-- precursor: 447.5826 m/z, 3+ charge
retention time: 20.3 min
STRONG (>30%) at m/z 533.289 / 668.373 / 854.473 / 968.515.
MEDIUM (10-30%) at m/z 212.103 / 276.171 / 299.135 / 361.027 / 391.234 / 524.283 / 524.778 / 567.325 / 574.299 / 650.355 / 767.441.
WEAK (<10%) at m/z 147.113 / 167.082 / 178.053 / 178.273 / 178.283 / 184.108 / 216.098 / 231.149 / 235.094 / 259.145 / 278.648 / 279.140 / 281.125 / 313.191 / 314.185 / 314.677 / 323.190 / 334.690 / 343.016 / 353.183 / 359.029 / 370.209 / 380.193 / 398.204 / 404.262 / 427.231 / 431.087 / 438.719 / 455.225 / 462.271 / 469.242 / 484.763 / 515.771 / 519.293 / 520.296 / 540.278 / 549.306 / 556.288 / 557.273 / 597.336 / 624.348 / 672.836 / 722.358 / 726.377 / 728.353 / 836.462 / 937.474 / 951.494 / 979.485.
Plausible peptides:
1. FKPNSVTYRTK (0.99)
Elemental formula: C61H97N17O17
Precursor error: +0.8 ppm
Matched intensity: 72%
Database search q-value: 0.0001
Neutral mass: 1339.726 Da
Stretches of unproven order: R9-T10
Labelled peaks: 668.37 (y5) | 533.29 (y9^2) | 854.47 (y7) | 968.52 (y8) | 567.33 (y4) | 212.10 (internal PN) | 299.14 (internal PNS) | 524.78 (y9-NH3^2) | 767.44 (y6) | 574.30 (b5) | 276.17 (b2) | 524.28 (y9-H2O^2) | 281.13 (internal PNS-H2O) | 334.69 (y5^2) | 147.11 (y1) | 184.11 (internal PN-CO) | 597.34 (y10^2) | 484.76 (y8^2) | 404.26 (y3) | 556.29 (b5-H2O) | 951.49 (y8-NH3) | 557.27 (b5-NH3) | 259.15 (b2-NH3) | 278.65 (b5-H2O^2) | 427.23 (internal KPNS) | 836.46 (y7-H2O) | 398.20 (internal PNSV) | 937.47 (b8) | 469.24 (b8^2) | 279.14 (b5-NH3^2)

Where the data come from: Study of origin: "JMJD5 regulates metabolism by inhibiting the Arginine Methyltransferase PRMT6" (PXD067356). Species in the dataset: Homo sapiens and Mus musculus. Experimental condition: genotype: JMJD5 wild type. Proteins were proteolysed with trypsin. The instrument was Orbitrap Fusion Lumos, and the fragmentation method was HCD.